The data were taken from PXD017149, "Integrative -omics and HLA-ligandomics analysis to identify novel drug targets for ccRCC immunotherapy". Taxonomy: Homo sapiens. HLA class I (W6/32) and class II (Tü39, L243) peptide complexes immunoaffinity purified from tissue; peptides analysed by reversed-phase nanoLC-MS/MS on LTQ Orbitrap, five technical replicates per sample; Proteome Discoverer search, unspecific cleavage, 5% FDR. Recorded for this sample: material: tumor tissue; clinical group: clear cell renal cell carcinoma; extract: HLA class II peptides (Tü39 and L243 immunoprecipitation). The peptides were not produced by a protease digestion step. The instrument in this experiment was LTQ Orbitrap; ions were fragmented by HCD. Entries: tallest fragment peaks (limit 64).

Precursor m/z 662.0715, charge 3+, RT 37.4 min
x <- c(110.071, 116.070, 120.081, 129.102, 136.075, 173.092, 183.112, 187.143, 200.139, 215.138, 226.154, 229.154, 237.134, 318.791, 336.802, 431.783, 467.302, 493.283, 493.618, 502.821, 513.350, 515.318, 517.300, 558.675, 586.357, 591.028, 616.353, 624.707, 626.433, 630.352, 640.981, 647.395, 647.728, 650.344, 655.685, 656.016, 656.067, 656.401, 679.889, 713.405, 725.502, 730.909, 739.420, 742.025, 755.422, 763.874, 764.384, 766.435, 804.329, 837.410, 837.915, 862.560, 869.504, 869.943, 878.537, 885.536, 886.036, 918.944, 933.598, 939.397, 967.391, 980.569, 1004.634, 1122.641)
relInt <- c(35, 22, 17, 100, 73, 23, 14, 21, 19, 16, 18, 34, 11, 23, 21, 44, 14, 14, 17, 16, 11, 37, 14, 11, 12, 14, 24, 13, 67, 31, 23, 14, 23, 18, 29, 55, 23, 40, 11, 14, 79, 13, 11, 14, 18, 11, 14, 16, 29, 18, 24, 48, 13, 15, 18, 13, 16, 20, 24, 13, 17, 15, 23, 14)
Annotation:
m/z 229.154: y2
m/z 513.350: y4
m/z 626.433: y5
m/z 725.502: y6
m/z 862.560: y7
m/z 431.783: y7^2
m/z 933.598: y8
m/z 467.302: y8^2
m/z 1004.634: y9
m/z 502.821: y9^2
m/z 885.536: y15^2
m/z 215.138: b2
m/z 755.422: b6
m/z 980.569: b8
m/z 1122.641: b10
m/z 630.352: b11^2
m/z 679.889: b12^2
m/z 517.300: b9-18^2
m/z 187.143: a2
m/z 656.067: precursor-18^3
m/z 200.139: int. KA
m/z 226.154: int. PK
m/z 237.134: int. HV
m/z 766.435: int. PRWTPK
m/z 110.071: H immonium
m/z 656.401: precursor-18^3 iso1
m/z 886.036: y15^2 iso1
Candidate sequences:
  LTPRWTPKAAHVLRKPI (0.99)
Calculated mass: 1983.1894 Da
Backbone bonds with an ion: 9 of 16
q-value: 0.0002
Taxon: Homo sapiens
Observed mass: 1983.193 Da
Order not shown by the fragments: L1-T2, P3-T6, P7-K8, R14-K15, P16-I17